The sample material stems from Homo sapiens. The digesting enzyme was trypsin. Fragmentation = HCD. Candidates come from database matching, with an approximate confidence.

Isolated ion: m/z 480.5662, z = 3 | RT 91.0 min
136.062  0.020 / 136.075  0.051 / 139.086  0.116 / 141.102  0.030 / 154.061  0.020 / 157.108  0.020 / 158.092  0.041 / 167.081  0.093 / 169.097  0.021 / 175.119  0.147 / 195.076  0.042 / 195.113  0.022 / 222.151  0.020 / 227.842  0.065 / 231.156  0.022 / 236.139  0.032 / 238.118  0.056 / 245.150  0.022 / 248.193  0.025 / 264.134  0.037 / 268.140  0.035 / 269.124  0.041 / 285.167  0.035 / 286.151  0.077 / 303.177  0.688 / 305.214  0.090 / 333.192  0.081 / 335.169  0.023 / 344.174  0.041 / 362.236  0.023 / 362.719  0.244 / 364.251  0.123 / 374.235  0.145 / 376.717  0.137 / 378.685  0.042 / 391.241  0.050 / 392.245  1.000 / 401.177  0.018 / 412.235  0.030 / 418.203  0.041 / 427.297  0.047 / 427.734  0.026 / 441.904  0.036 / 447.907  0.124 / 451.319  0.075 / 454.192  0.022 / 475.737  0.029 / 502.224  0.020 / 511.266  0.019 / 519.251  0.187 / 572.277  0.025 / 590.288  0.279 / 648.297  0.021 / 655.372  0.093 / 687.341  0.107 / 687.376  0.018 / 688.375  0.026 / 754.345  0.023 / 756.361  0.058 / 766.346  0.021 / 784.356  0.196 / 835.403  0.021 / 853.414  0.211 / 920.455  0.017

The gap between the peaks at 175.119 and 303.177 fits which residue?
The separation is 128.058, consistent with glutamine (Q) at residue mass 128.059.

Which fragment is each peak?
mz,ion
141.102,internal PA-CO
157.108,y1-H2O
158.092,y1-NH3
169.097,internal PA
175.119,y1
195.113,internal PP
285.167,y2-H2O
286.151,y2-NH3
303.177,y2
305.214,cleaved tag
335.169,y6-H2O 2+
344.174,y6 2+
364.251,a1
378.685,y7-H3PO4 2+
392.245,b1
401.177,y3-NH3
418.203,y3
447.907,parent-H3PO4 3+
475.737,y9-H3PO4 2+
502.224,y4-NH3
519.251,y4
572.277,y5-H2O
590.288,y5
655.372,b4-H3PO4
687.341,y6
756.361,y7-H3PO4
853.414,y8-H3PO4

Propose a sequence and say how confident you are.
  (tmtpro)-SPPS(ph)PATDQR | almost certain, 99%

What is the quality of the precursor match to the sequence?
The calculated m/z comes out at 480.5665, for an error of -0.7 ppm.

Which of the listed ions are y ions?
y1, y2, y3, y4, y5 and y6.

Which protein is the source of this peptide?
Capping protein, Arp2/3 and myosin-I linker protein 2 (CARMIL2, Q6F5E8), residues 1420 to 1429.